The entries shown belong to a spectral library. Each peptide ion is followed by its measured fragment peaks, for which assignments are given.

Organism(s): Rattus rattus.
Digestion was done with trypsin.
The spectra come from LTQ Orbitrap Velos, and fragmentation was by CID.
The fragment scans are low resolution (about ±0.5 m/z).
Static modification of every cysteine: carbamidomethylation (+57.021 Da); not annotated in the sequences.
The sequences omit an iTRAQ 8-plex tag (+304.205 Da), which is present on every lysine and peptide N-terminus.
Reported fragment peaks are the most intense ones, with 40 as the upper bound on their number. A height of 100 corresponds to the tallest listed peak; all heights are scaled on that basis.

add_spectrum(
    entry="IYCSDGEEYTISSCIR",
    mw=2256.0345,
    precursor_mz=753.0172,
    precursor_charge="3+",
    mz=np.array([288.32, 418.42, 448.36, 535.29, 536.33, 581.47, 586.34, 622.40, 623.38, 629.80, 711.59, 761.87, 762.63, 800.69, 809.72, 810.52, 818.46, 819.26, 836.58, 837.56, 841.39, 853.24, 862.22, 863.03, 896.73, 931.24, 943.51, 976.77, 996.83, 999.60, 1000.54, 1041.93, 1042.73, 1129.60, 1130.61, 1258.58, 1259.58, 1421.60, 1504.68, 1505.69]),
    intensity=np.array([5, 21, 21, 46, 9, 12, 8, 100, 28, 5, 10, 8, 11, 7, 91, 15, 9, 7, 23, 7, 5, 16, 35, 8, 11, 6, 7, 7, 16, 7, 5, 7, 14, 12, 5, 16, 11, 6, 8, 5]),
    label=["y2", "b1", "y3", "y4", "y4 isotope", "b2", "", "y5", "y5 isotope", "", "b9^2", "b10^2", "", "", "b11-H2O^2", "", "b11^2 or y7-H2O", "", "y7", "y7 isotope", "", "b12-H2O^2", "b12^2", "", "b13-H2O^2", "", "b5", "", "", "y8", "", "b15^2", "", "b7", "b7 isotope", "b8", "b8 isotope", "b9", "b10-H2O", "b10-H2O isotope"]
)
Confidence in the match: high, 99%

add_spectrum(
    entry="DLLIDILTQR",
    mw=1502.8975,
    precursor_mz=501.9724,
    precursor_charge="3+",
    mz=np.array([201.15, 229.17, 303.32, 306.98, 315.94, 323.95, 342.34, 364.46, 373.37, 380.46, 404.35, 405.34, 420.64, 421.42, 430.03, 437.96, 517.37, 518.36, 533.35, 534.32, 551.03, 592.57, 601.59, 612.48, 630.48, 631.49, 645.65, 646.49, 647.45, 727.48, 728.50, 745.51, 746.52, 759.59, 760.56, 858.61, 874.61, 875.60, 987.62, 988.67]),
    intensity=np.array([6, 12, 19, 5, 4, 7, 7, 4, 4, 27, 100, 14, 9, 4, 21, 32, 83, 17, 25, 4, 67, 7, 38, 5, 15, 4, 6, 98, 19, 13, 5, 43, 14, 16, 4, 6, 67, 20, 20, 8]),
    label=["", "", "y2", "", "y5^2", "", "", "y6-H2O^2", "y6^2", "b4^2", "y3", "y3 isotope", "", "", "y7^2", "b5^2", "y4", "y4 isotope", "b2", "b2 isotope", "b7^2", "b8-H2O^2", "b8^2", "y5-H2O", "y5", "y5 isotope", "", "b3", "b3 isotope", "y6-H2O", "", "y6", "y6 isotope", "b4", "b4 isotope", "y7", "b5", "b5 isotope", "b6", "b6 isotope"]
)
Confidence in the match: high, 99%

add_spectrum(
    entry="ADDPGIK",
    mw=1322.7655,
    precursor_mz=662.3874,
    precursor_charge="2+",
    mz=np.array([188.08, 201.16, 203.20, 231.26, 234.21, 258.25, 288.40, 301.37, 376.46, 394.64, 434.39, 451.42, 452.49, 491.32, 500.37, 510.47, 534.36, 564.50, 604.34, 605.61, 606.36, 607.41, 631.33, 678.89, 700.65, 718.58, 719.65, 733.46, 790.13, 833.68, 890.62, 948.69, 1019.89, 1106.83, 1139.78, 1161.56, 1178.12, 1178.79, 1184.71, 1278.77]),
    intensity=np.array([6, 13, 11, 3, 4, 4, 6, 4, 17, 6, 4, 17, 5, 43, 9, 6, 4, 7, 3, 17, 89, 9, 4, 4, 5, 100, 36, 4, 8, 6, 7, 6, 8, 4, 5, 4, 5, 4, 4, 4]),
    label=["", "", "", "", "", "", "", "", "b1", "", "y1-NH3", "y1", "y1 isotope", "b2", "", "", "", "y2", "", "", "b3", "b3 isotope", "", "", "y4-H2O", "y4", "y4 isotope", "", "", "y5", "", "y6", "", "", "", "", "", "", "", ""]
)
Confidence in the match: high, 99%

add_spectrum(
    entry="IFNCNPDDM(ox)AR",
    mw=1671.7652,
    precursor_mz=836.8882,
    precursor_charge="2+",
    mz=np.array([287.26, 294.28, 304.36, 305.28, 312.30, 329.35, 390.32, 393.27, 418.30, 419.40, 444.27, 508.22, 537.38, 565.38, 656.40, 679.47, 680.38, 720.41, 770.52, 796.87, 805.10, 953.52, 954.49, 994.41, 1108.63, 1165.70, 1166.73, 1191.55, 1192.51, 1255.51, 1256.57, 1279.66, 1280.59, 1281.55, 1304.70, 1305.68, 1368.64, 1369.71, 1391.73, 1454.62]),
    intensity=np.array([8, 8, 13, 21, 9, 29, 8, 27, 100, 11, 31, 22, 9, 19, 16, 11, 10, 17, 15, 8, 64, 35, 15, 12, 9, 32, 14, 39, 27, 37, 27, 8, 26, 20, 16, 21, 15, 8, 8, 10]),
    label=["", "", "", "", "y5^2", "", "a1", "y3", "b1", "b1 isotope", "", "y4", "a2", "b2", "", "b3", "", "y6", "", "", "", "b5", "b5 isotope", "y8", "y9", "b7", "b7 isotope", "", "", "y10", "y10 isotope", "", "b8", "b8 isotope", "", "", "", "", "", ""]
)
Confidence in the match: high, 99%

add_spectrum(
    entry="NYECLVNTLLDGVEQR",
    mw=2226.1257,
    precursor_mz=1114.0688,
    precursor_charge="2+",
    mz=np.array([419.30, 582.28, 588.24, 589.23, 703.20, 711.21, 816.20, 871.12, 929.24, 984.21, 985.18, 1030.23, 1083.17, 1084.11, 1144.30, 1145.10, 1145.98, 1197.89, 1243.90, 1244.81, 1298.67, 1356.86, 1411.72, 1516.90, 1517.86, 1524.84, 1525.85, 1622.83, 1639.24, 1639.93, 1640.86, 1641.93, 1645.97, 1646.84, 1809.00, 1809.90, 1921.97, 1922.97, 1923.93, 1924.90]),
    intensity=np.array([13, 9, 100, 23, 15, 22, 16, 19, 13, 21, 10, 14, 28, 24, 19, 23, 12, 12, 22, 14, 10, 14, 12, 22, 17, 13, 9, 13, 26, 73, 54, 13, 15, 9, 12, 12, 15, 29, 23, 9]),
    label=["b1", "b2", "y5", "y5 isotope", "y6", "b3", "y7", "b4", "y8", "b5", "b5 isotope", "y9", "b6", "b6 isotope", "y10", "", "", "", "", "", "b8", "y12", "b9", "y13", "y13 isotope", "b10", "b10 isotope", "", "", "b11", "b11 isotope", "", "", "", "y15", "y15 isotope", "", "", "", ""]
)
Confidence in the match: high, 99%